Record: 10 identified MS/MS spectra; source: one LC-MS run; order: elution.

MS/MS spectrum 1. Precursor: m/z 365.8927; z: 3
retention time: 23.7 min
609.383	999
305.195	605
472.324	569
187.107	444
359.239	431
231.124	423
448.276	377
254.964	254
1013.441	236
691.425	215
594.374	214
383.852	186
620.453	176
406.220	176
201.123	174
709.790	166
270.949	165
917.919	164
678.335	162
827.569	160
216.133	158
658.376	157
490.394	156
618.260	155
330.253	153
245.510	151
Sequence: SIASKHIALR (90%)
Modifications: none; Intensity explained: 46%; From protein: ABC1 atypical kinase-like domain-containing protein (CTHT_0067700, G0SGV4); Observed mass: 1094.656 Da
Assignments:
359.24,y3
472.32,y4
609.38,y5
305.20,y5^2+
448.28,y8^2+
201.12,b2
216.13,SK internal

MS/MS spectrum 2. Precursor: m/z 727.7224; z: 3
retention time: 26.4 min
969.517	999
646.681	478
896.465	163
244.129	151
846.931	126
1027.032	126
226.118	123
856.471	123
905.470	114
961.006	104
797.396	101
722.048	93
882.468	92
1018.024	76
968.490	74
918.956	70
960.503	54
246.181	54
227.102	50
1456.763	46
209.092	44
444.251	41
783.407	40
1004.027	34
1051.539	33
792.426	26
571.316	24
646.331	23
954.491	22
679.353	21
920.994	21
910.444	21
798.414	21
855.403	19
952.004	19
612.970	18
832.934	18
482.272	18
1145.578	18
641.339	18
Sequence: KDPEVRPLTEEERQEVVK (99%)
Modifications: none; Intensity explained: 74%; From protein: Uncharacterized protein (CTHT_0002860, G0RZG3); Observed mass: 2180.145 Da
Assignments:
246.18,y2
444.25,y7^2+
1145.58,y9
1456.76,y12
856.47,y14^2+
920.99,y15^2+
969.52,y16^2+
646.68,y16^3+
1027.03,y17^2+
244.13,b2
918.96,b15^2+
968.49,b16^2+
1018.02,b17^2+
960.50,y16-H2O^2+
961.01,y16-NH3^2+
226.12,b2-H2O
227.10,b2-NH3
910.44,b15-NH3^2+
722.05,parent-NH3^3+
482.27,PEVR internal

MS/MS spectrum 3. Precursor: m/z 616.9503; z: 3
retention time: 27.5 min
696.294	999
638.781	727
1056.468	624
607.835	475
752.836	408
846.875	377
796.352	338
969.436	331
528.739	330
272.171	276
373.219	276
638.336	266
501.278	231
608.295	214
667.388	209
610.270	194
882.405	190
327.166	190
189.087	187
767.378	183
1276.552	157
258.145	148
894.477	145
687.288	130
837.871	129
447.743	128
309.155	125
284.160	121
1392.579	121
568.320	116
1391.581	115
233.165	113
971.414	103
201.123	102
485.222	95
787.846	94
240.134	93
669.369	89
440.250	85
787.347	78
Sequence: GVTSLDGYSSDEHQTPR (99%)
Modifications: none; Intensity explained: 80%; From protein: General alpha-glucoside permease (CTHT_0027210, G0S6X5); Observed mass: 1847.829 Da
Assignments:
272.17,y2
373.22,y3
501.28,y4
638.34,y5
767.38,y6
882.41,y7
969.44,y8
485.22,y8^2+
1056.47,y9
528.74,y9^2+
610.27,y10^2+
1276.55,y11
638.78,y11^2+
1391.58,y12
696.29,y12^2+
752.84,y13^2+
796.35,y14^2+
846.88,y15^2+
258.15,b3
837.87,b16^2+
687.29,y12-H2O^2+
787.35,y14-H2O^2+
787.85,y14-NH3^2+
240.13,b3-H2O
327.17,b4-H2O
440.25,b5-H2O
189.09,TS internal
201.12,VT internal
1392.58,y12 13C

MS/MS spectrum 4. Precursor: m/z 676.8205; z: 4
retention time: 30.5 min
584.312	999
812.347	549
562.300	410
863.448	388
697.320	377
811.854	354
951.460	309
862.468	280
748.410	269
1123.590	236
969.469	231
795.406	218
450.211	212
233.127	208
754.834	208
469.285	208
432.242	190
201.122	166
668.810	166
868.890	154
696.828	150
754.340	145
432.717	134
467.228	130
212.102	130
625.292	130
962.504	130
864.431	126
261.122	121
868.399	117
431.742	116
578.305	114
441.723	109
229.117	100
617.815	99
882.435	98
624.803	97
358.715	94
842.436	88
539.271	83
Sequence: RQLADPNSSIDDGSGDDVNGLKGMSR (99%)
Modifications: none; Intensity explained: 51%; From protein: serine--tRNA ligase (CTHT_0007410, G0RYP4); Observed mass: 2703.253 Da
Assignments:
450.21,y4
578.31,y5
748.41,y7
624.80,y12^2+
696.83,y14^2+
754.34,y15^2+
811.85,y16^2+
868.40,y17^2+
469.29,b4
584.31,b5
795.41,b7
882.44,b8
441.72,b8^2+
969.47,b9
864.43,b8-H2O
432.72,b8-H2O^2+
951.46,b9-H2O
201.12,SI internal
212.10,PN internal
229.12,ID internal

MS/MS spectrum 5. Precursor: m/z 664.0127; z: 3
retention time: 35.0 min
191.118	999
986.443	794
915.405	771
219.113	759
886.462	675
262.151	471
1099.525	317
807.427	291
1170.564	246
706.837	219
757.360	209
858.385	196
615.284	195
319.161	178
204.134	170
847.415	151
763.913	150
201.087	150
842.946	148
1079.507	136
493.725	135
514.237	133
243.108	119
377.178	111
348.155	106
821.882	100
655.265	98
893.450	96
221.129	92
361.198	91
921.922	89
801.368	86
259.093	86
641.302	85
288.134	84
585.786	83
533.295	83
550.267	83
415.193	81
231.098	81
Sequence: AFSASAQRPAEVELTIDGK (90%)
Modifications: none; Intensity explained: 46%; From protein: NADH-ubiquinone oxidoreductase 78 kDa subunit, mitochondrial (CTHT_0005960, G0RYA1); Observed mass: 1989.016 Da
Assignments:
204.13,y2
319.16,y3
533.30,y5
763.91,y14^2+
807.43,y15^2+
842.95,y16^2+
886.46,y17^2+
219.11,b2
377.18,b4
288.13,b3-H2O
1099.53,b11-NH3
550.27,b11-NH3^2+
191.12,a2
201.09,AE internal
Likely also present: FAEETGGQALAGGWTHDSR, 3+, precursor 663.97. Ions: y2 262.15, b3 348.16, y4 514.24, y5 615.28, y6 801.37, y7 858.39, y8 915.41, y9 986.44, y11 1170.56

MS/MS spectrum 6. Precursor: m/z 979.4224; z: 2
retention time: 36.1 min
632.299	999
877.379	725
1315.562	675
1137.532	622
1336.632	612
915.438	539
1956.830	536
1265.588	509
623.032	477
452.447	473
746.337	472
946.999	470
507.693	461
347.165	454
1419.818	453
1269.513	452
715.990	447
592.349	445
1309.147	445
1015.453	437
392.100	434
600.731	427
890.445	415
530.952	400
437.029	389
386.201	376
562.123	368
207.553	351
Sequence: STC[+57.0215]DASAQFIMNPSTGDR (90%)
Modifications: carbamidomethylation on C3; Intensity explained: 32%; From protein: Disintegrin and metalloproteinase domain-containing protein B (CTHT_0004400, G0RZW0); Observed mass: 1956.830 Da
Assignments:
347.17,y3
632.30,y6
746.34,y7
877.38,y8
1137.53,y10
1265.59,y11
1336.63,y12

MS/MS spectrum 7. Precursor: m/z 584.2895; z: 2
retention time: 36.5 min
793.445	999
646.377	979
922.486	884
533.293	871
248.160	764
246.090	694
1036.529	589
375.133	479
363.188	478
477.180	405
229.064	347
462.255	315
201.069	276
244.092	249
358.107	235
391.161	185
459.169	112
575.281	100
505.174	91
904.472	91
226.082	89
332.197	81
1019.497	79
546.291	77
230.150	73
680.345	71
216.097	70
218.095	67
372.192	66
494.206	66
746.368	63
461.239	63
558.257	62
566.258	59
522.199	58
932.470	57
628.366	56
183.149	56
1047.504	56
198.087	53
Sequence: MNEFLAVDTK (99%)
Modifications: none; Intensity explained: 87%; From protein: Nucleoporin NUP159 (NUP159, G0SBS8); Observed mass: 1166.564 Da
Assignments:
248.16,y2
363.19,y3
462.26,y4
533.29,y5
646.38,y6
793.45,y7
922.49,y8
1036.53,y9
246.09,b2
375.13,b3
522.20,b4
230.15,y2-H2O
628.37,y6-H2O
904.47,y8-H2O
1019.50,y9-NH3
229.06,b2-NH3
358.11,b3-NH3
505.17,b4-NH3
218.10,a2
494.21,a4
575.28,parent-H2O^2+
216.10,NE-CO internal
226.08,NE-H2O internal
244.09,NE internal
332.20,FLA internal
391.16,NEF internal
461.24,EFLA internal

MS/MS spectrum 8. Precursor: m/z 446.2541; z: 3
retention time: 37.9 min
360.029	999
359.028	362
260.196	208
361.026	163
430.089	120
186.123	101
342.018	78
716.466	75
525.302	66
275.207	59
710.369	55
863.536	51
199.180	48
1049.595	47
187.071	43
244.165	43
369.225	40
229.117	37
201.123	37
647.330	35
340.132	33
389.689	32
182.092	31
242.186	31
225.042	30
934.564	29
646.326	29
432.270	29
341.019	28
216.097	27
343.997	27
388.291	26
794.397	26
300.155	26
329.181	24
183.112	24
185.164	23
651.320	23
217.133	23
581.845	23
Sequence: SSIDAFSQIIKK (90%)
Modifications: none; Intensity explained: 13%; From protein: ADP/ATP translocase (CTHT_0015330, G0S1Y8); Observed mass: 1335.740 Da
Assignments:
275.21,y2
388.29,y3
716.47,y6
863.54,y7
432.27,y7^2+
934.56,y8
1049.60,y9
525.30,y9^2+
581.85,y10^2+

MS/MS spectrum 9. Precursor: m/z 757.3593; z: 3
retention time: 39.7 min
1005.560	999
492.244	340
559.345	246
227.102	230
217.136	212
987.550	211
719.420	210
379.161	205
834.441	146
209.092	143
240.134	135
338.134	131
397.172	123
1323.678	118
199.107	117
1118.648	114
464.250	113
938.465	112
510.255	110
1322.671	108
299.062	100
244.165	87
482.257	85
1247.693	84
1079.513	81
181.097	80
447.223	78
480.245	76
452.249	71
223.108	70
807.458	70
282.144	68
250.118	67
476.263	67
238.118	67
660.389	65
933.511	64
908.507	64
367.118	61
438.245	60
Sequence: MIDGDESLSPEYVDPLAGHPK (90%)
Modifications: none; Intensity explained: 18%; From protein: PhoD-like phosphatase domain-containing protein (CTHT_0073660, G0SHX0); Observed mass: 2269.056 Da
Assignments:
244.17,y2
438.25,y4
719.42,y7
834.44,y8
933.51,y9
1322.67,y12
217.14,a2
1323.68,y12 13C

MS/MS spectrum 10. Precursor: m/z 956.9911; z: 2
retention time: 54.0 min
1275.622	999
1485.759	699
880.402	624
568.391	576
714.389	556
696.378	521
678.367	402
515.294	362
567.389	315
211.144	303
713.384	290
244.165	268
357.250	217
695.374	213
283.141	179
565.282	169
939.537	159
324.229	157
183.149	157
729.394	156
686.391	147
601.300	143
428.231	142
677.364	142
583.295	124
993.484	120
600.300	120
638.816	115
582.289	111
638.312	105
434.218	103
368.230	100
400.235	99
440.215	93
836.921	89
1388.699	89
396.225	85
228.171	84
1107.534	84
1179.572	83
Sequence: AGLWPLPANLPFSDVC[+57.0215]R (90%)
Modifications: carbamidomethylation on C16; Intensity explained: 36%; From protein: Peptidase A1 domain-containing protein (CTHT_0050140, G0SBG0); Observed mass: 1911.968 Da
Assignments:
434.22,y3
880.40,y7
993.48,y8
1107.53,y9
1275.62,y11
638.31,y11^2+
1388.70,y12
1485.76,y13
428.23,b4
400.24,a4
283.14,PAN internal
396.23,LPAN internal
638.82,y11^2+ 13C

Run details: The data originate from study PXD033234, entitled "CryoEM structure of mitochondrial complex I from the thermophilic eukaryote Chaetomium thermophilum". The sample was prepared from Thermochaetoides thermophila. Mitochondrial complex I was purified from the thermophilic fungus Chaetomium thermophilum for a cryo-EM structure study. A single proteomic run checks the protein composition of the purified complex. Proteolysis: trypsin. Precursors were fragmented using HCD; instrument: Orbitrap Fusion Lumos.